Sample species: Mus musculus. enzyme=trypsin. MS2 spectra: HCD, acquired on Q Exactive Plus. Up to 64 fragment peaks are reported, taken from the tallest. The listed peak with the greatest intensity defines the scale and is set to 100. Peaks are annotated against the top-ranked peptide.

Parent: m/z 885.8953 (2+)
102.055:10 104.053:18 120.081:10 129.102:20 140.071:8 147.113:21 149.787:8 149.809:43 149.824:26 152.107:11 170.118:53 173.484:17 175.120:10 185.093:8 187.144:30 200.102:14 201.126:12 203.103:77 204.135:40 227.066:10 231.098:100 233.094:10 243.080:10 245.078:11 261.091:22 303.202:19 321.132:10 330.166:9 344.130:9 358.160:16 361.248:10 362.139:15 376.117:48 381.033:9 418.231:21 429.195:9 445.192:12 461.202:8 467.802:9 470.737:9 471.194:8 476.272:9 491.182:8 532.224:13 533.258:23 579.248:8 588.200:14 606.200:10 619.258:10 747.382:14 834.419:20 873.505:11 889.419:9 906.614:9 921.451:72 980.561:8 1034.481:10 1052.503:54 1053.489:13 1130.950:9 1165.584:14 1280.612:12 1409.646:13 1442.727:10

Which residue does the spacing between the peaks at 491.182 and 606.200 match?
The gap is 115.018, which matches aspartate (D), residue mass 115.027.

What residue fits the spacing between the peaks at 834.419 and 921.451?
The gap equals 87.032 and corresponds to serine (S), which has a residue mass of 87.032.

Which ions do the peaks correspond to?
147.11  y1 +K
204.14  y2 +G
303.20  y3 +V
418.23  y4 +D
533.26  y5 +D
747.38  y6 +K[+86.0368]
834.42  y7 +S
921.45  y8 +S
1052.50  y9 +M
1165.58  y10 +L
1280.61  y11 +D
1409.65  y12 +E
231.10  b2 +TE
362.14  b3 +M
491.18  b4 +E
606.20  b5 +D
129.10  y1-H2O
1034.48  y9-H2O
344.13  b3-H2O
588.20  b5-H2O
203.10  a2
227.07  int(ED-H2O)
233.09  int(EM-CO)
243.08  int(EM-H2O)
245.08  int(ED)
261.09  int(EM)
330.17  int(K[+86.0368]D)
358.16  int(EDL)
376.12  int(MED)
445.19  int(K[+86.0368]DD)
532.22  int(SK[+86.0368]DD)
102.06  E immonium
104.05  M immonium

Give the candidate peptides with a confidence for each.
TEMEDLMSSK[+86.0368]DDVGK
Confidence: 90%
Runners-up: -